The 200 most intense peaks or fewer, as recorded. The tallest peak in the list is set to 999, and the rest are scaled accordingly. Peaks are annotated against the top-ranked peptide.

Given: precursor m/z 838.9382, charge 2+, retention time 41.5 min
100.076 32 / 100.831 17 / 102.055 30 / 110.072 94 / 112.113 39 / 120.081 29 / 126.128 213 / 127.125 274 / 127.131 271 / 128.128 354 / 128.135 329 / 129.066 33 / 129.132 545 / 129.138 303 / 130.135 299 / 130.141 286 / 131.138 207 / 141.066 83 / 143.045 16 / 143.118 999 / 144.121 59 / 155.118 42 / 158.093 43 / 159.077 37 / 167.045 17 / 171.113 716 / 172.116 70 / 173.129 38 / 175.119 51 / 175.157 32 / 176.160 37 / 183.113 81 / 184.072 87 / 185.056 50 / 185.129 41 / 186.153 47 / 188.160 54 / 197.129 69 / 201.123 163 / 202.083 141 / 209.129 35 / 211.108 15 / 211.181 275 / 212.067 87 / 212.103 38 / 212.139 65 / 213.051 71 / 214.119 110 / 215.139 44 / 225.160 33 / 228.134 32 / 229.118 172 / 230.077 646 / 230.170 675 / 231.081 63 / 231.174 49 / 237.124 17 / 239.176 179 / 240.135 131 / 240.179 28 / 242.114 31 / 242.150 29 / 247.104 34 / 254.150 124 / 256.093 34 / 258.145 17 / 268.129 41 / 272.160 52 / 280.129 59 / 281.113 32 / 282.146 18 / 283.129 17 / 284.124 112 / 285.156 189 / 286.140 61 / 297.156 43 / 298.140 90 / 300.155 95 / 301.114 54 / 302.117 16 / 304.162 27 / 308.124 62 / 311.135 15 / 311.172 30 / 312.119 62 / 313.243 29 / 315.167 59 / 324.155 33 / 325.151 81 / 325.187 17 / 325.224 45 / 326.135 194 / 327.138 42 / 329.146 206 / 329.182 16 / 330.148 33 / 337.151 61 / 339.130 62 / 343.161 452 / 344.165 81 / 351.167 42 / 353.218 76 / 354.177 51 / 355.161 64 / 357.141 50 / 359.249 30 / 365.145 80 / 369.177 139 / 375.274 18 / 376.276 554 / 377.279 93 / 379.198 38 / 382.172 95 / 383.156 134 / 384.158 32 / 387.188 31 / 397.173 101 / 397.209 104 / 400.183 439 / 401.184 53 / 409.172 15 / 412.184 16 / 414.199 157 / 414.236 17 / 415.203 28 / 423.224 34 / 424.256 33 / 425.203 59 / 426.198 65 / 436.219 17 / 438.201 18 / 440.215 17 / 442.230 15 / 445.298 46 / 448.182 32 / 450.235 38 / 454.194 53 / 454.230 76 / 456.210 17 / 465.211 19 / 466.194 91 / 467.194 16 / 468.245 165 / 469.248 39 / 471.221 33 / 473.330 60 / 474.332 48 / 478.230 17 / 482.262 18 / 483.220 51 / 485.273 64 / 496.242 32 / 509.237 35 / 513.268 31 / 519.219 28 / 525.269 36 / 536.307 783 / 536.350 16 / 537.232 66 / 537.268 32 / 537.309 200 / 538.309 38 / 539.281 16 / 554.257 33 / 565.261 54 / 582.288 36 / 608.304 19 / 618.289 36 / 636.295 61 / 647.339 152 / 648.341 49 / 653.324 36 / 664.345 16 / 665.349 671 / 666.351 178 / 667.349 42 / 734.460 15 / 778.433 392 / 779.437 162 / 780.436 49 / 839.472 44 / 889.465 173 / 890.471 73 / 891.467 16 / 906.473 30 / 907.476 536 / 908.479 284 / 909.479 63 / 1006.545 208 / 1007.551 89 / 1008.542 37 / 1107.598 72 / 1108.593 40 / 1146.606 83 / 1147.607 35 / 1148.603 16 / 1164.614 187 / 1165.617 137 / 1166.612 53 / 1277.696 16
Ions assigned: 376.276 [y1] | 536.307 [y2] | 665.349 [y3] | 778.433 [y4] | 907.476 [y5] | 1006.545 [y6] | 1107.598 [y7] | 1164.614 [y8] | 1277.696 [y9] | 171.113 [b2] | 285.156 [b3] | 400.183 [b4] | 513.268 [b5] | 359.249 [y1-NH3] | 647.339 [y3-H2O] | 889.465 [y5-H2O] | 1146.606 [y8-H2O] | 268.129 [b3-NH3] | 382.172 [b4-H2O] | 383.156 [b4-NH3] | 496.242 [b5-NH3] | 653.324 [b7-H2O] | 143.118 [a2] | 485.273 [a5] | 141.066 [internal GT-H2O] | 159.077 [internal GT] | 173.129 [internal TV-CO] | 183.113 [internal TV-H2O] | 201.123 [internal TV] | 202.083 [internal ND-CO] | 214.119 [internal VN] | 229.118 [internal DL] | 230.077 [internal ND] | 240.135 [internal GTV-H2O] | 254.150 [internal LGT-H2O] | 258.145 [internal GTV] | 272.160 [internal LGT] | 286.140 [internal DLG] | 329.146 [internal VND] | 343.161 [internal NDL] | 387.188 [internal DLGT] | 442.230 [internal VNDL] | 102.055 [imm E] | 230.170 [intact tag] | 126.128 [tag reporter] | 127.125 [tag reporter] | 127.131 [tag reporter] | 128.128 [tag reporter] | 128.135 [tag reporter] | 129.132 [tag reporter] | 129.138 [tag reporter] | 130.135 [tag reporter] | 130.141 [tag reporter] | 131.138 [tag reporter] | 144.121 [a2 M+1] | 172.116 [b2 M+1] | 231.081 [internal ND M+1] | 231.174 [intact tag M+1] | 330.148 [internal VND M+1] | 344.165 [internal NDL M+1] | 377.279 [y1 M+1] | 384.158 [b4-NH3 M+1] | 401.184 [b4 M+1] | 648.341 [y3-H2O M+1] | 666.351 [y3 M+1] | 667.349 [y3 M+2] | 779.437 [y4 M+1] | 780.436 [y4 M+2] | 890.471 [y5-H2O M+1] | 891.467 [y5-H2O M+2] | 908.479 [y5 M+1] | 909.479 [y5 M+2] | 1007.551 [y6 M+1] | 1108.593 [y7 M+1] | 1147.607 [y8-H2O M+1] | 1148.603 [y8-H2O M+2] | 1165.617 [y8 M+1] | 1166.612 [y8 M+2]
Match: AVNDLGTVEIEC(+57.02)K(+229.16)
Posterior probability: 0.99
PTMs: carbamidomethylation on C12 and a TMT 6/10/11-plex tag on K13
Mass error: -2.1 ppm
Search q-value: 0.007
Protein: Myosin-binding protein C, slow-type (Mybpc1, A0A571BEN1)
Organism: Mus musculus
Precursor neutral mass: 1675.862 Da

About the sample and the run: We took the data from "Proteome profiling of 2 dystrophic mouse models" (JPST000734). organism=Mus musculus. Cleaved with trypsin. Run on Q Exactive, fragmented with HCD.